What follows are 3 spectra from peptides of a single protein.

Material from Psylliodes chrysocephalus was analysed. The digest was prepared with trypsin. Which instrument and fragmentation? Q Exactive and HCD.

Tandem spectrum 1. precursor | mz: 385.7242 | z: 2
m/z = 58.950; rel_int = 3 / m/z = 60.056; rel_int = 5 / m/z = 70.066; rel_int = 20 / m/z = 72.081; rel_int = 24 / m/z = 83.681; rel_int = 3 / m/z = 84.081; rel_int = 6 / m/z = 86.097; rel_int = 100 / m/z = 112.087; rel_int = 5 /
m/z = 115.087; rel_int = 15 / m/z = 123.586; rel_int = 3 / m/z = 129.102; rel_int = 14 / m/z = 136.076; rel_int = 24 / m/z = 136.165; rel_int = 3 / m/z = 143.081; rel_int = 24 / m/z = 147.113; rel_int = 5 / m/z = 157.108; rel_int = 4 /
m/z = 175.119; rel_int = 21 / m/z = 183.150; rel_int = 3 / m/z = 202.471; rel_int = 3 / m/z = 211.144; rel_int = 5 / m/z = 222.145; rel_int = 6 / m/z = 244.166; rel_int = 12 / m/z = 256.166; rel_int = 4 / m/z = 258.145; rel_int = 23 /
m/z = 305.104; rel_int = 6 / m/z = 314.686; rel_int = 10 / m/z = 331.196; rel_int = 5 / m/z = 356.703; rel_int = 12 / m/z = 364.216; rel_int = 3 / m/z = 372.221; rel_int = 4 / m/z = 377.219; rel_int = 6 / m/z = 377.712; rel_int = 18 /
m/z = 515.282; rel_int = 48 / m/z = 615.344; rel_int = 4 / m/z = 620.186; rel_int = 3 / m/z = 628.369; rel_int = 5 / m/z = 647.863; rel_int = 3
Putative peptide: AALPSSPK
How sure: 98%
Alternative assignments: n/a
Fragment assignments:
86.097,imm(L/I)
515.282,y5
143.081,b2
258.145,y5(2+)
70.066,imm(P)
115.087,a2
129.102,y1-18
244.166,y2
314.686,y6(2+)
84.081,imm(K-17)
331.196,y3
628.369,y6
211.144,LP internal
147.113,y1
256.166,b3
183.150,LP-28 internal

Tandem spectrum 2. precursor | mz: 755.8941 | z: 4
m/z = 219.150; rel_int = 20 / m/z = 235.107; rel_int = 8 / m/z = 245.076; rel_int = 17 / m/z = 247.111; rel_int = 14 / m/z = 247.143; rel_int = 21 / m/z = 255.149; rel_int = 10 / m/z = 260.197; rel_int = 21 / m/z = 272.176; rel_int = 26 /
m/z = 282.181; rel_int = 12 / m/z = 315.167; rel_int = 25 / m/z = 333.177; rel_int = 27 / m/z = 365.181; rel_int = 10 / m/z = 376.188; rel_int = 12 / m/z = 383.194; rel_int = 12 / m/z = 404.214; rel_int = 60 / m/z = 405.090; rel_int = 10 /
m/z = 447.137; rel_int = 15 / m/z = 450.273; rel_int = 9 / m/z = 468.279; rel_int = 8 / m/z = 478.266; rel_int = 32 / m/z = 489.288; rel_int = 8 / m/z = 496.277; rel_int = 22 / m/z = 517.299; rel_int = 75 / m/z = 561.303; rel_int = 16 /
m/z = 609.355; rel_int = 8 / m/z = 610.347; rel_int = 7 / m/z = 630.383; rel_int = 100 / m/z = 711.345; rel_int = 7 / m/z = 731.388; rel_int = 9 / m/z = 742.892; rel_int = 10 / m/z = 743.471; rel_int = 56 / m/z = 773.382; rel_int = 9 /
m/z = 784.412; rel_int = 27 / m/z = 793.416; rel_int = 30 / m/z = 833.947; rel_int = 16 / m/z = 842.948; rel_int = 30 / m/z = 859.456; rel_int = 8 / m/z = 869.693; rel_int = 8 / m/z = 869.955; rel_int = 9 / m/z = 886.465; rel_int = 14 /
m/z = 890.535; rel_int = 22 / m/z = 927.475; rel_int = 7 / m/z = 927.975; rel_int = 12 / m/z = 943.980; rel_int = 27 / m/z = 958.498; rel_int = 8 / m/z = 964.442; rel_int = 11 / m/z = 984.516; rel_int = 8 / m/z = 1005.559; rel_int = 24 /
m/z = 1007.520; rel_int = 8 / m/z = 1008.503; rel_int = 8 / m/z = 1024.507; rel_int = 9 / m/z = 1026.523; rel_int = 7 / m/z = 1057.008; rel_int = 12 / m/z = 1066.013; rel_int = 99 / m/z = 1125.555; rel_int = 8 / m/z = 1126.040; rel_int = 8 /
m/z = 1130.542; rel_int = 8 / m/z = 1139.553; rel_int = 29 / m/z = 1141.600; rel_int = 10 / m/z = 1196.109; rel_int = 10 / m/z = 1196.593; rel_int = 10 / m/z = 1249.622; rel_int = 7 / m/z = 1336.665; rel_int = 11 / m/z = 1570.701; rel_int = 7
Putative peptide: VFEGKPDGKPNTTLTVSDEDFLLLAEGK
How sure: 99%
Alternative assignments: n/a
Fragment assignments:
630.383,y6
1066.013,b20(2+)
517.299,y5
404.214,y4
743.471,y7
793.416,b15(2+)
842.948,b16(2+)
1139.553,b21(2+)
333.177,y3
784.412,b15-18(2+)
943.980,b18(2+)
315.167,y3-18
1005.559,y9
890.535,y8
247.143,b2
219.150,a2
245.076,DE internal
833.947,b16-18(2+)
561.303,b5
447.137,SDED internal
886.465,b17(2+)
376.188,b3
1057.008,b20-18(2+)
1336.665,y12
742.892,b14(2+)
773.382,b7
1007.520,p(3+)
958.498,b9
1008.503,b19(2+)
1130.542,b21-18(2+)
1249.622,y11

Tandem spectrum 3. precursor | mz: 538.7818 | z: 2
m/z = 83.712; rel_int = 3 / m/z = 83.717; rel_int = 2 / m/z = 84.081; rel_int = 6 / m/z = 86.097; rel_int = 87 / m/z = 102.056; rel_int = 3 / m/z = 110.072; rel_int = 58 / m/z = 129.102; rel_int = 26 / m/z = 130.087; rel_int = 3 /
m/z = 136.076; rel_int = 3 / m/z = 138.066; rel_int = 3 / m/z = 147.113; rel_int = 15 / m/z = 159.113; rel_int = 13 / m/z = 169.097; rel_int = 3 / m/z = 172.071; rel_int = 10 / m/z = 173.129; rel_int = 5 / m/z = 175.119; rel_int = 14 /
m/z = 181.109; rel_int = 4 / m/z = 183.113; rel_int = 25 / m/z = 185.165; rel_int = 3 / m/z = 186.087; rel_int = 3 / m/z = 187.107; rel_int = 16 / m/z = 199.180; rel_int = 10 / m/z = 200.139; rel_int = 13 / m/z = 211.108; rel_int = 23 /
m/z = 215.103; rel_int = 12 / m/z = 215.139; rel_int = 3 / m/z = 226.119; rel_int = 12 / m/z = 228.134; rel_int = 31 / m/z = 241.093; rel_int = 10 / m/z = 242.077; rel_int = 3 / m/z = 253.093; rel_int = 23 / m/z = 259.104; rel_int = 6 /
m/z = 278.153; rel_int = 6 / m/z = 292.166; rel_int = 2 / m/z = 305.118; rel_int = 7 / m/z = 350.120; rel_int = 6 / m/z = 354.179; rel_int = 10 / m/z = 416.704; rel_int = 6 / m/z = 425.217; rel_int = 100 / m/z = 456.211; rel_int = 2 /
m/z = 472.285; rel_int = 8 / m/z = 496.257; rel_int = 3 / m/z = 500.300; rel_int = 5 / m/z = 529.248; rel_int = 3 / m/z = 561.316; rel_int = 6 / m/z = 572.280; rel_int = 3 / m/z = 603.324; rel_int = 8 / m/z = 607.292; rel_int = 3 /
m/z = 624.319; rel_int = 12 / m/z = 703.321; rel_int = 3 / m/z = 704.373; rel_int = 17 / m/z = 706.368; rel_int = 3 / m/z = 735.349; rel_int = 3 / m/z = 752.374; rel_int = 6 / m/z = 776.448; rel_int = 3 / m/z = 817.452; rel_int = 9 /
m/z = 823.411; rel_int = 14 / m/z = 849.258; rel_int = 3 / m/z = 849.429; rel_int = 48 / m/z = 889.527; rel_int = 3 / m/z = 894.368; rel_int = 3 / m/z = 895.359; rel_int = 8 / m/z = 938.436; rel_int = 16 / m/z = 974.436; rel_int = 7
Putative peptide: LNPQQAFMK
How sure: 99%
Alternative assignments: n/a
Fragment assignments:
425.217,y3
86.097,imm(L/I)
849.429,y7
228.134,b2
129.102,y1-18
211.108,b2-17
147.113,y1
200.139,a2
226.119,PQ internal
624.319,y5
354.179,PQQ internal
278.153,y2
752.374,y6
84.081,imm(K-17)
416.704,y7-17(2+)
572.280,PQQAF internal
496.257,y4
607.292,y5-17
130.087,y1-17
735.349,y6-17
703.321,PQQAFM internal
Looks chimeric with: NGSLTMSPLR, charge 2, m/z 538.28; its peaks: b2 172.071, y1 175.119, b3 259.104, y4 472.285, y5 603.324, y6 704.373

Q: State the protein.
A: Peroxisomal multifunctional enzyme type 2 (PSYICH_LOCUS8535, A0A9P0GF57).

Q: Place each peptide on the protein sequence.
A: AALPSSPK (594-601), VFEGKPDGKPNTTLTVSDEDFLLLAEGK (657-684), LNPQQAFMK (685-693).

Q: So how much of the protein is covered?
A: Of the 719 residues in the protein, the peptides cover 45, or 6%.